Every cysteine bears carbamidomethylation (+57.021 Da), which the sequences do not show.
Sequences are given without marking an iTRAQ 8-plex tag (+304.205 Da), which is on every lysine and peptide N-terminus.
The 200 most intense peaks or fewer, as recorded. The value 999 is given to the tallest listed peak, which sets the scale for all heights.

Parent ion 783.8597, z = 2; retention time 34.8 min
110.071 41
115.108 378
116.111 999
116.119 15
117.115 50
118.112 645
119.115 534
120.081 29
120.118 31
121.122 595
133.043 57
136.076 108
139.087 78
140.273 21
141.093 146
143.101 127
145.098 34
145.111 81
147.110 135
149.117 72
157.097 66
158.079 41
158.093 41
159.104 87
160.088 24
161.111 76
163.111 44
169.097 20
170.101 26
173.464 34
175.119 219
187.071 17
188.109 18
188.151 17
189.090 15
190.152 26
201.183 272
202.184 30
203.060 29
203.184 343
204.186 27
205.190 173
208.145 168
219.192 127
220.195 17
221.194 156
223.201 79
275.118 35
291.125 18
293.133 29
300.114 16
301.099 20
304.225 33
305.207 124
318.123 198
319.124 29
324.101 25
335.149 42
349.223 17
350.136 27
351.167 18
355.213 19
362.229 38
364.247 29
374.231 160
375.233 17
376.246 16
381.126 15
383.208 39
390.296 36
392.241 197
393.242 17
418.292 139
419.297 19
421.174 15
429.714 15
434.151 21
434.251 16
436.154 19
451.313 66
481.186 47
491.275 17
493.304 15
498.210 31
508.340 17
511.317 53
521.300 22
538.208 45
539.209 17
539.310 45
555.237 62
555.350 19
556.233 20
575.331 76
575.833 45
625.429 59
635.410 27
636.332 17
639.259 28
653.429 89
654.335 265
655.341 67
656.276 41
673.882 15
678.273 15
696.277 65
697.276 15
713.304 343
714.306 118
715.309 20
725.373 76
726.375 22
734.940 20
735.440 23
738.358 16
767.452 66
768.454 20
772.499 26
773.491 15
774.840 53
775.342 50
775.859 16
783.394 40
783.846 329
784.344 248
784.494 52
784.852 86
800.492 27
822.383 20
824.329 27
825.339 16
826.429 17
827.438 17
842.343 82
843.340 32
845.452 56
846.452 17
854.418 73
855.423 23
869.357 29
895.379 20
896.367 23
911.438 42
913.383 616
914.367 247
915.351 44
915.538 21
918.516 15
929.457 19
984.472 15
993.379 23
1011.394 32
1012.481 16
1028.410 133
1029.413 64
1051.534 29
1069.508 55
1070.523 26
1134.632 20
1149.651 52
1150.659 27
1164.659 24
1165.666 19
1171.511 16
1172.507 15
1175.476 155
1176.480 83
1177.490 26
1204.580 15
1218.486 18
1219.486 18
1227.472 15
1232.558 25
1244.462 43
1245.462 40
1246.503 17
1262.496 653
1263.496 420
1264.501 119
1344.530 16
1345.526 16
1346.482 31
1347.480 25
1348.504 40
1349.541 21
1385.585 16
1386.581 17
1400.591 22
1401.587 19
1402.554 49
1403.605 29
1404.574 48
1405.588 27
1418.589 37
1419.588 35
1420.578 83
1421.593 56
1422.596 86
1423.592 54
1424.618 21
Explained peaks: 175.119 y1 +R, 335.149 y2 +C, 498.210 y3 +Y, 555.237 y4 +G, 656.276 y5 +T, 713.304 y6 +G, 842.343 y7 +E, 913.383 y8 +A, 1028.410 y9 +D, 1175.476 y10 +F, 392.241 b1 +S, 539.310 b2 +F, 654.335 b3 +D, 725.373 b4 +A, 854.418 b5 +E, 911.438 b6 +G, 1012.481 b7 +T, 1069.508 b8 +G, 1232.558 b9 +Y, 158.093 y1-NH3, 318.123 y2-NH3, 481.186 y3-NH3, 538.208 y4-NH3, 639.259 y5-NH3, 696.277 y6-NH3, 824.329 y7-H2O, 895.379 y8-H2O, 896.367 y8-NH3, 1011.394 y9-NH3, 521.300 b2-H2O, 636.332 b3-H2O, 364.247 a1, 511.317 a2, 1204.580 a9, 133.043 imm. C(cam), 136.076 imm. Y, 115.108 tag reporter, 116.111 tag reporter, 116.119 tag reporter, 117.115 tag reporter, 118.112 tag reporter, 119.115 tag reporter, 120.118 tag reporter, 121.122 tag reporter, 319.124 y2-NH3 13C, 393.242 b1 13C, 539.209 y4-NH3 13C, 655.341 b3 13C, 697.276 y6-NH3 13C, 714.306 y6 13C, 715.309 y6 13C2, 726.375 b4 13C, 825.339 y7-H2O 13C, 843.340 y7 13C, 855.423 b5 13C, 1029.413 y9 13C, 1176.480 y10 13C, 1177.490 y10 13C2
Best candidate: SFDAEGTGYCR, probability 99%
Molecular formula: C59[13C]7H99N18[15N]O23S | Theoretical neutral mass: 1565.7087 Da | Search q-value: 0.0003 | Order taken from the database: none

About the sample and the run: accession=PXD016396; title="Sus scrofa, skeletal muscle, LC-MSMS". Organism(s): Sus scrofa domesticus. Recorded for this sample: run type: fraction series; strain: Duroc x Landrace x Large White crossbred; material: longissimus dorsi skeletal muscle; multiplexed diets: control (1.31% lysine), lysine deficiency (0.83% lysine), lysine rescue, pooled reference; fraction: 8. The peptides result from digestion with trypsin. Spectra were recorded on Orbitrap Fusion using HCD fragmentation.